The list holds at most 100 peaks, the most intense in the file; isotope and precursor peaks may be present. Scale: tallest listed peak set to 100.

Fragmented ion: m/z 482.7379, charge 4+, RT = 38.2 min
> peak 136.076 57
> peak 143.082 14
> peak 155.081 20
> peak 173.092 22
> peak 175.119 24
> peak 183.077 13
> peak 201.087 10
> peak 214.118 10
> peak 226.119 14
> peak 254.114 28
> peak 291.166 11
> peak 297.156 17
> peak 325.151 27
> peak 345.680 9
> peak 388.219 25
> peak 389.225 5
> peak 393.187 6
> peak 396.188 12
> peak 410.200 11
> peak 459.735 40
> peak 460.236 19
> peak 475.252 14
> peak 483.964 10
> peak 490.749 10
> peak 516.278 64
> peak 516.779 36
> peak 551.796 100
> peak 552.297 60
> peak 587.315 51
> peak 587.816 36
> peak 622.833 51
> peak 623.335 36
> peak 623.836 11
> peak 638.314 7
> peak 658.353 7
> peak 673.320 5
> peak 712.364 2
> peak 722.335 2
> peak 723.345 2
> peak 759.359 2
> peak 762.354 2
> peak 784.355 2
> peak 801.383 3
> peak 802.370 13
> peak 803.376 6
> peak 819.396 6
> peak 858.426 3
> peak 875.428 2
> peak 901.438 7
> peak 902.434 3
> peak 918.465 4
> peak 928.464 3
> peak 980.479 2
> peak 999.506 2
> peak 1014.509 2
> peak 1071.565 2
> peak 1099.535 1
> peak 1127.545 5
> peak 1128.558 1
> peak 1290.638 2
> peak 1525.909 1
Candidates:
1. SGLSAGHRDVFYYSPSGK	0.90
Elemental formula: C86H126N24O27
Precursor mass error: +0.0 ppm
Bonds covered: 6 of 17
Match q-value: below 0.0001
Source protein: Methyl-CpG-binding domain protein 3 (Mbd3, Q9Z2D8)
Location: 24-41
Order not shown by the fragments: S1-V10, S16-K18
Marked peaks: 136.076: Imm-Y, 291.166: y3, 388.219: y4, 389.225: y4 iso1, 475.252: y5, 490.749: b10²⁺, 638.314: y6, 762.354: b14-NH3²⁺, 784.355: y7-NH3, 801.383: y7, 819.396: b15²⁺, 980.479: b10, 1127.545: b11, 1128.558: b11 iso1, 1290.638: b12

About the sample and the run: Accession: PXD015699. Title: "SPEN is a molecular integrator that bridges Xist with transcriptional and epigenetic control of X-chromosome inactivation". Sampled organism(s): Mus musculus. The protein sample was treated with trypsin for digestion. Spectra were recorded on Q Exactive HF-X using HCD fragmentation.